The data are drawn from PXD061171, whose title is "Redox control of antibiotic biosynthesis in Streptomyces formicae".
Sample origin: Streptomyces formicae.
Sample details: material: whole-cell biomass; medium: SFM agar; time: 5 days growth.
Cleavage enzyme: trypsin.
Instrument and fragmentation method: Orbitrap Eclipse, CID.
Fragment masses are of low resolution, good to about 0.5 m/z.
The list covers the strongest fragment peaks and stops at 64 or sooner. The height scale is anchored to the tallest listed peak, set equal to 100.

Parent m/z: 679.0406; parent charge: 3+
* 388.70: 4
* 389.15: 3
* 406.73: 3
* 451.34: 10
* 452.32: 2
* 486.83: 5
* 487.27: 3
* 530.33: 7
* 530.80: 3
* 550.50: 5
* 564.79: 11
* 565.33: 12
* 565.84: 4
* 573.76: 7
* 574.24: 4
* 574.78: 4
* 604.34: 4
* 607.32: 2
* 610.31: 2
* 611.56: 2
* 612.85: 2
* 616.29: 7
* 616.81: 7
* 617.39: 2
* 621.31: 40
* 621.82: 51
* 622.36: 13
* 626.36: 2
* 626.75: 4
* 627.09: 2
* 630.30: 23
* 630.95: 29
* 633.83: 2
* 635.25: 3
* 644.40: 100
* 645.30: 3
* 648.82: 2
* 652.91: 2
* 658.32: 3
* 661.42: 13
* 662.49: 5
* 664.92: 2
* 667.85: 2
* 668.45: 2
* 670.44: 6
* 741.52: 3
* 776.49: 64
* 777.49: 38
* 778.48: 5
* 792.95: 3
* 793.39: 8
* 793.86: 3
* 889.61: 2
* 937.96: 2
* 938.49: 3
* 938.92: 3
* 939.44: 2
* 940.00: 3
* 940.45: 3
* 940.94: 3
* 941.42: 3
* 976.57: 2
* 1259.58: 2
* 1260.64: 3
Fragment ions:
- y1, 451.34
- y2, 550.50
- y4, 776.49
- y5, 889.61
- y6, 976.57
- b3, 604.34
- b4, 741.52
- b6++, 486.83
- b7++, 530.33
- b8++, 573.76
- b9, 1259.58
- b9++, 630.30
- b12++, 793.39
- y3-H2O, 661.42
- b8-H2O++, 564.79
- b9-H2O++, 621.31
- y1 13C, 452.32
- y4 13C, 777.49
Putative peptide: [+304.2071]-DAIHAC[+57.0215]SSLPEVK[+304.2071]
Assignment confidence: secure, 99%
Modified residues: a TMTpro tag on the N-terminus, carbamidomethylation on C6 and a TMTpro tag on K13; Error: -3.2 ppm; Explained intensity: 43%; Bond coverage: 8 of 12; Neutral mass: 2034.100 Da; Residues the ladder does not order: D1-I3, A5-C6, P10-E11